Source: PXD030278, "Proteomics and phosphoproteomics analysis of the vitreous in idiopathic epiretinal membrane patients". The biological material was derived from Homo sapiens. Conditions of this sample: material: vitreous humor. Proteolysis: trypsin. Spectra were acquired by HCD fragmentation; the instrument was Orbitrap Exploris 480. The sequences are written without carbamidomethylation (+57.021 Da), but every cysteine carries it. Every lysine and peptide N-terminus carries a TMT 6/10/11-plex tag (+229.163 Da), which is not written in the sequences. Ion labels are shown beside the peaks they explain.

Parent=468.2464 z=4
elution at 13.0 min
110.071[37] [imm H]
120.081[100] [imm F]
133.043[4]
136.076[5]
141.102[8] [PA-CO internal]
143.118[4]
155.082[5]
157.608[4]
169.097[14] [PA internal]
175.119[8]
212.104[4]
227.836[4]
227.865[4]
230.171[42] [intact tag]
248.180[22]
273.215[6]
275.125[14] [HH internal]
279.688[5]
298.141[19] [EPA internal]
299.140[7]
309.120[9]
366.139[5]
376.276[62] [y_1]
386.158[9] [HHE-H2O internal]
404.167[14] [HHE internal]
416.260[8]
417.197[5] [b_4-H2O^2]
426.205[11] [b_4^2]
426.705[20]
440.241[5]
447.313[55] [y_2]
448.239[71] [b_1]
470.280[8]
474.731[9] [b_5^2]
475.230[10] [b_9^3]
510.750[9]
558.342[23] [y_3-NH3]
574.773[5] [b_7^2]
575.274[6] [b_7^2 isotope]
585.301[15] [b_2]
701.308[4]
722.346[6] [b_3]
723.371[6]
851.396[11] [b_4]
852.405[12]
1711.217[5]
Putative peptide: W(diox)HHEPAEFQAK
ID confidence: good, 90%
Molecular formula: C80[13C]8H126N20[15N]2O23 | Theoretical neutral mass: 1868.9575 Da | Backbone bonds with an ion: 8 of 10 | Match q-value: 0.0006 | From protein: Beta-hexosaminidase subunit beta (HEXB, P07686) | Species: Homo sapiens | Residues whose order the peaks leave open: A6-E7, F8-Q9